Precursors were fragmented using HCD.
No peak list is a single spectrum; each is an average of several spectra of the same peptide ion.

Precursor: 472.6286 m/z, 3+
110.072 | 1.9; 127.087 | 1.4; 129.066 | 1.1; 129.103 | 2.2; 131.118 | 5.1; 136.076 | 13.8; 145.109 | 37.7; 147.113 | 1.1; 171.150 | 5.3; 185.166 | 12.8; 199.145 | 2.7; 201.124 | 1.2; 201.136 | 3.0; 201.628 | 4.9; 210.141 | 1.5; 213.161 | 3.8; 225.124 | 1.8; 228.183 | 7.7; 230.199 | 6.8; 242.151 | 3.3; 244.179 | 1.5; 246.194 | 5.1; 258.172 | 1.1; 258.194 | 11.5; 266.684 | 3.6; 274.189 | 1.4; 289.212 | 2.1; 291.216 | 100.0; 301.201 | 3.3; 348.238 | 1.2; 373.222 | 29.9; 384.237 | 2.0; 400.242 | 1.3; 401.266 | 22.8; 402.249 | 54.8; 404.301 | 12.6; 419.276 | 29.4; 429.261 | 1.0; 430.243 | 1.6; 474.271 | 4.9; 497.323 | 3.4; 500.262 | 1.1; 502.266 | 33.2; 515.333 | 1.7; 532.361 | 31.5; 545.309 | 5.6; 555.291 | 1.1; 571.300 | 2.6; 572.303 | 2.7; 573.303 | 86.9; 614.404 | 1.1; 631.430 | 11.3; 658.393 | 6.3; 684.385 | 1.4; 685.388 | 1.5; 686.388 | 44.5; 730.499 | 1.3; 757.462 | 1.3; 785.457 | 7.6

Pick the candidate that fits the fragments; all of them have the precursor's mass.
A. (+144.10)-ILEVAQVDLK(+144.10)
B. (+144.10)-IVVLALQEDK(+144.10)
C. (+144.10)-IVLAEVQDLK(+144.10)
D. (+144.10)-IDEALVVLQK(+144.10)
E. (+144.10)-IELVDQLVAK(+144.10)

(+144.10)-IDEALVVLQK(+144.10), labeled D. The b and y ion matches total 3 for A, 2 for B, 3 for C, 13 for D and 3 for E.

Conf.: confident, 99%
Marked peaks: 145.109 is cleaved tag; 171.150 is int(VV-CO); 185.166 is int(LV-CO); 199.145 is int(VV); 201.628 is y2-NH3++; 210.141 is y2++; 213.161 is int(LV); 230.199 is a1+; 242.151 is int(LQ); 258.172 is y3-NH3++; 258.194 is b1+; 266.684 is y3++; 274.189 is y1-NH3+; 291.216 is y1+; 373.222 is b2+; 401.266 is y2-H2O+; 402.249 is y2-NH3+; 419.276 is y2+; 474.271 is a3+; 502.266 is b3+; 515.333 is y3-NH3+; 532.361 is y3+; 545.309 is a4+; 555.291 is b4-H2O+; 573.303 is b4+; 614.404 is y4-NH3+; 631.430 is y4+; 658.393 is a5+; 686.388 is b5+; 730.499 is y5+; 757.462 is a6+; 785.457 is b6+